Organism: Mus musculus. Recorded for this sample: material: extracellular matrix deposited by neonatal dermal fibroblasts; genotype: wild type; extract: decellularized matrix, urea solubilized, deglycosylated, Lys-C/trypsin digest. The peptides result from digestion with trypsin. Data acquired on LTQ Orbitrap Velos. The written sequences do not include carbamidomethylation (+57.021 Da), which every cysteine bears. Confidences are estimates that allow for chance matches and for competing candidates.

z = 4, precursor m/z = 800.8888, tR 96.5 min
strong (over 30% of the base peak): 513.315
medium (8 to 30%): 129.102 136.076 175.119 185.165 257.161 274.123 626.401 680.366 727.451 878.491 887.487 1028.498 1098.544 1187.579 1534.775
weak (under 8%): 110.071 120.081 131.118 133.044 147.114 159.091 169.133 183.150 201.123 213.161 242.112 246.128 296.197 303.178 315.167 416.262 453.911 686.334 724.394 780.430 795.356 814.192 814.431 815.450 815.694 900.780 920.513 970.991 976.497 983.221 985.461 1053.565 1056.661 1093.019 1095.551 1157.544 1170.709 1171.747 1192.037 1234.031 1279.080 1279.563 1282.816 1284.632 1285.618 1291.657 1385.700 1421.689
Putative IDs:
#1 ICLDIRLETCFLKYDDEECTLPIAGR [0.99]
Elemental formula: C138H222N36O45S3
Calculated mass: 3199.5352 Da
Bond coverage: 13 of 25
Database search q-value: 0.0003
Protein match: Fibrillin-1 (Fbn1, Q61554)
Location: 951-976
Observed mass: 3199.526 Da
Order not shown by the fragments: I1-C2, L3-F11, K13-D15, A24-G25
Fragment assignments: {"120.081": "immonium F", "133.044": "immonium C(cam)", "136.076": "immonium Y", "175.119": "y1", "246.128": "a2", "257.161": "y5(2+)", "274.123": "b2", "303.178": "y3", "416.262": "y4", "513.315": "y5", "626.401": "y6", "727.451": "y7", "887.487": "y8", "970.991": "b15(2+)", "976.497": "y24(3+)", "1028.498": "b16(2+)", "1093.019": "b17(2+)", "1157.544": "b18(2+)", "1279.080": "b20-H2O(2+)", "1279.563": "b20-NH3(2+)", "1284.632": "y21-H2O(2+)", "1421.689": "b11", "1534.775": "b12"}